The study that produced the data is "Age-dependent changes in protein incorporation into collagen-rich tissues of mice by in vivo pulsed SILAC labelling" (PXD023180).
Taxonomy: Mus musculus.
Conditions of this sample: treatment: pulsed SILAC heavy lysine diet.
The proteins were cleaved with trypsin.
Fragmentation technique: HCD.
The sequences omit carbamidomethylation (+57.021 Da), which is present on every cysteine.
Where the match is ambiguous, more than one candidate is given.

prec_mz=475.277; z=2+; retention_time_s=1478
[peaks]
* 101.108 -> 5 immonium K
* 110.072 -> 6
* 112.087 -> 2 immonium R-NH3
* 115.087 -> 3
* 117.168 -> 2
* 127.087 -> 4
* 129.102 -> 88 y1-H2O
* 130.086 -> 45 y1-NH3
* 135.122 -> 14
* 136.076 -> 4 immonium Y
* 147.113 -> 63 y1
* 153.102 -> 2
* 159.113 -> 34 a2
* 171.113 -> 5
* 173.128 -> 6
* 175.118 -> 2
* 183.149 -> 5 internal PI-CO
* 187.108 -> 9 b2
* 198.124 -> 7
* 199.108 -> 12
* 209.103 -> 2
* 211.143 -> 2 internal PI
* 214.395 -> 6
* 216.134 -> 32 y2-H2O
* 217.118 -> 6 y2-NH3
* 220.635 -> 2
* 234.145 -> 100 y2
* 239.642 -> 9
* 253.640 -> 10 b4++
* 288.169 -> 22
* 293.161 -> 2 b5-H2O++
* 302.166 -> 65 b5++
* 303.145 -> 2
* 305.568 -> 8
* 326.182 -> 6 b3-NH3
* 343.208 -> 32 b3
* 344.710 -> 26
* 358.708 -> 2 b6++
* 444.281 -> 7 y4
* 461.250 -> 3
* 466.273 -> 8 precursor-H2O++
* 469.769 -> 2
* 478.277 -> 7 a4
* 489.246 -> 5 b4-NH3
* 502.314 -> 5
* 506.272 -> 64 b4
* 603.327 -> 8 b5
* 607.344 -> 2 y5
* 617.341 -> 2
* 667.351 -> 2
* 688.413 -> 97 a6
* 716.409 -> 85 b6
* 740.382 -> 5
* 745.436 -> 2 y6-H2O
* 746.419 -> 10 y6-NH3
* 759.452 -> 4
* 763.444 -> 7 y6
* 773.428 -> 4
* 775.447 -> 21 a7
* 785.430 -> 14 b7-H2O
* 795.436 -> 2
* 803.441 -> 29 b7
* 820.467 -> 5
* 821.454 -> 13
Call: SVRYPISK
Estimated confidence: near certain
Not ruled out: n/a
Mods: none
Chemical formula: C43H72N12O12
Cleavages seen: 6 of 7
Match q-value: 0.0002
Source protein: Aggrecan core protein (Acan, Q61282)
Taxon: Mus musculus
Measured neutral mass: 948.539 Da